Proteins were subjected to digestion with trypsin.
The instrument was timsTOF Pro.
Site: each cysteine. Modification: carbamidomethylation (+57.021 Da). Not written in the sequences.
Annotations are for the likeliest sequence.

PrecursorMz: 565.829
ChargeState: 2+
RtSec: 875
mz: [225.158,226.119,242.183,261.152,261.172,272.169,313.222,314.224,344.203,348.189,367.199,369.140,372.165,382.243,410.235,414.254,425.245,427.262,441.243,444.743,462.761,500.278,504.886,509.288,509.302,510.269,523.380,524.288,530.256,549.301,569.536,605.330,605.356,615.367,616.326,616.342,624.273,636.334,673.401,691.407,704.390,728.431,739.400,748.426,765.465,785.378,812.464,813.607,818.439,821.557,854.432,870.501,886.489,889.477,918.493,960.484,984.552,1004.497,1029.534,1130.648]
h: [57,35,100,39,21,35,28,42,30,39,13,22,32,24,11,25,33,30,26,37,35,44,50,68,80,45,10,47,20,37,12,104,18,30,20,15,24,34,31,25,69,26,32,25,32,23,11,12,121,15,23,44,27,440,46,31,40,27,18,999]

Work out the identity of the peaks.
261.152 y2 +NK
348.189 y3 +S
605.330 y6 +GSI
704.390 y7 +V
818.439 y8 +N
889.477 y9 +A
509.288 y10(2+) +K
242.183 b2 +IK
313.222 b3 +A
427.262 b4 +N
870.501 b9
984.552 b10 +N
500.278 y10-H2O(2+)
225.158 b2-NH3
410.235 b4-NH3
509.302 b5-NH3
765.465 b8-H2O
1130.648 prec

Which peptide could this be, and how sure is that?
IKANVGSISNK (0.99)